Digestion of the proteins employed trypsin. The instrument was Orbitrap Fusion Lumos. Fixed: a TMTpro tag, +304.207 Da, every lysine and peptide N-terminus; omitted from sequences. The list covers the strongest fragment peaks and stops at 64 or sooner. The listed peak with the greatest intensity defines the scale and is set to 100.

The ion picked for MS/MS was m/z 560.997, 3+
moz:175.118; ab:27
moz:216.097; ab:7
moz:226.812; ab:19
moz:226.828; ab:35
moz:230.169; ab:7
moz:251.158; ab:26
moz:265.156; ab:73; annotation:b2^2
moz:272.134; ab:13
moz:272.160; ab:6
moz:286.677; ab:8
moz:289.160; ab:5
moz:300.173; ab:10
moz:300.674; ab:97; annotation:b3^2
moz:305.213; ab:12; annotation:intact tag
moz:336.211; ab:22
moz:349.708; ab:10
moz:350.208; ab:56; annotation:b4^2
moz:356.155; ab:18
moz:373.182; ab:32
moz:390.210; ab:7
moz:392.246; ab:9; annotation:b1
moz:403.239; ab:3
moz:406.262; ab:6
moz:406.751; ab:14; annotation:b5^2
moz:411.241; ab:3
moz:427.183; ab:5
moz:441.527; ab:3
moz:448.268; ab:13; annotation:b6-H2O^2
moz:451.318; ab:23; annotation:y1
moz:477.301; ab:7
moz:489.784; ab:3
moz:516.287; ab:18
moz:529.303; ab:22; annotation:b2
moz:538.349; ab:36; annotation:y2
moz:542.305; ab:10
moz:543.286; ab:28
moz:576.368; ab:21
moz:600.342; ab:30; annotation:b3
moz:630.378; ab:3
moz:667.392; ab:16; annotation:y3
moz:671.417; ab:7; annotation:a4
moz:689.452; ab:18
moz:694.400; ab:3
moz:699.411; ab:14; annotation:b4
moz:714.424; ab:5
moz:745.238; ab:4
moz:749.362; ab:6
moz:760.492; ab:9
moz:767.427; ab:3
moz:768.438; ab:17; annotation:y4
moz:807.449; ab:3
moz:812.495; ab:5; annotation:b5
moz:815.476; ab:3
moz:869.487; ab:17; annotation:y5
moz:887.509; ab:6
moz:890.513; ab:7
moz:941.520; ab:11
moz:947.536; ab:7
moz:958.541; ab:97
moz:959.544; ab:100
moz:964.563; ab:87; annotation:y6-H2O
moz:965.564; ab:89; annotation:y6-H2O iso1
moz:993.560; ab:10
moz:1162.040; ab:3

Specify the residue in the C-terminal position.
Lysine (K).

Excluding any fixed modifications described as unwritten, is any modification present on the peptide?
No modifications to list.

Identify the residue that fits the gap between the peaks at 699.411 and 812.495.
A difference of 113.084 is observed; it matches leucine or isoleucine (L/I), residue mass 113.084.

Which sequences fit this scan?
1) SHAVLTTESK - firm

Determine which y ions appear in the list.
y1, y2, y3, y4 and y5.

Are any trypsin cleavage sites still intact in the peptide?
Missed cleavages: none.

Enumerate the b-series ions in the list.
b1, b2, b3, b4 and b5.

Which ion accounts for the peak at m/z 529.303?
m/z 529.303 is due to b2, that is, the first 2 residues (SH), charge 1+.